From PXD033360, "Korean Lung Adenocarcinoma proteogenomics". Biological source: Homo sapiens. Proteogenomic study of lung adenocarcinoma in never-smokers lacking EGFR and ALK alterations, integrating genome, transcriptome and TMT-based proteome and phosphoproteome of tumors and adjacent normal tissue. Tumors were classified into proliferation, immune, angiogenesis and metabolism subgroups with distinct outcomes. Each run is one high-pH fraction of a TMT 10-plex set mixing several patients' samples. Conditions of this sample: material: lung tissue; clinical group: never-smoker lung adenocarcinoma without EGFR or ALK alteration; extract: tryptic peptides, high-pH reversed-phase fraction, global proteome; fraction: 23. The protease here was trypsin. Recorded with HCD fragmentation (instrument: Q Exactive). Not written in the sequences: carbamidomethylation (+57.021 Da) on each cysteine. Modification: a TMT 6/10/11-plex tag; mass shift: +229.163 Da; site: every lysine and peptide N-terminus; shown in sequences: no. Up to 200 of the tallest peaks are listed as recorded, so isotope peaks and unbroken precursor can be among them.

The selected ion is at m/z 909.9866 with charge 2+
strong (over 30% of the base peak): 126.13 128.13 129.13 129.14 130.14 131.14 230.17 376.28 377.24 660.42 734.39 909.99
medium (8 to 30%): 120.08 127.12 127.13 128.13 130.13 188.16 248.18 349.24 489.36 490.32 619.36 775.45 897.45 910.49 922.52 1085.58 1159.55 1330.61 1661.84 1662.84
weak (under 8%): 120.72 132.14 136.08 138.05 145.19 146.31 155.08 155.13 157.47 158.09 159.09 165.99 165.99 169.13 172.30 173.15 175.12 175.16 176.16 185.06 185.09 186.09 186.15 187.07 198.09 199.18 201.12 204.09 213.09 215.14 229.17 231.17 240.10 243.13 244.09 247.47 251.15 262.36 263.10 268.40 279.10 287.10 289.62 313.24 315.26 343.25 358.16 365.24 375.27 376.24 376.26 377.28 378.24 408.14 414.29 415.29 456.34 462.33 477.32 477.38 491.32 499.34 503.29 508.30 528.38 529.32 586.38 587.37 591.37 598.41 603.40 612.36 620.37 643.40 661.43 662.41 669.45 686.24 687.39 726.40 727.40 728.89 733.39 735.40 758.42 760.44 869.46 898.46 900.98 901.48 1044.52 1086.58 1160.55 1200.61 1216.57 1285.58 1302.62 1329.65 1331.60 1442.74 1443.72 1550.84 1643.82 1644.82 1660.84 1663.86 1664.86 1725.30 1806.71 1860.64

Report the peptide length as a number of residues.
It has 11 residues.

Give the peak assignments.
376.28,y1 +K
489.36,y2 +L
603.40,y3 +N
660.42,y4 +G
775.45,y5 +D
922.52,y6 +F
1085.58,y7 +Y
1200.61,y8 +D
1329.65,y9 +Q[Deamidated]
1442.74,y10 +L
377.24,b1 +F
490.32,b2 +L
619.36,b3 +Q[Deamidated]
734.39,b4 +D
897.45,b5 +Y
1044.52,b6 +F
1159.55,b7 +D
1216.57,b8 +G
1330.61,b9 +N
586.38,y3-17
643.40,y4-17
758.42,y5-17
349.24,a1
462.33,a2
591.37,a3
869.46,a5
1302.62,a9
900.98,precursor-18(2+)
901.48,precursor-17(2+)
909.99,precursor(2+)
215.14,int. LQ[Deamidated]-28
243.13,int. LQ[Deamidated]
263.10,int. FD
279.10,int. DY
287.10,int. DGN
358.16,int. LQ[Deamidated]D
408.14,int. Q[Deamidated]DY
120.08,Imm-F
136.08,Imm-Y
230.17,tag ion
126.13,tag reporter
127.12,tag reporter
127.13,tag reporter
128.13,tag reporter
128.13,tag reporter
129.13,tag reporter
129.14,tag reporter
130.13,tag reporter
130.14,tag reporter
131.14,tag reporter
132.14,tag reporter isotope
231.17,tag ion isotope
377.28,y1 isotope
378.24,b1 isotope
491.32,b2 isotope
620.37,b3 isotope
661.43,y4 isotope
735.40,b4 isotope
898.46,b5 isotope
910.49,precursor(2+) isotope
1086.58,y7 isotope
1160.55,b7 isotope

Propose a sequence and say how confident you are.
FLQ[Deamidated]DYFDGNLK (prob. 0.99)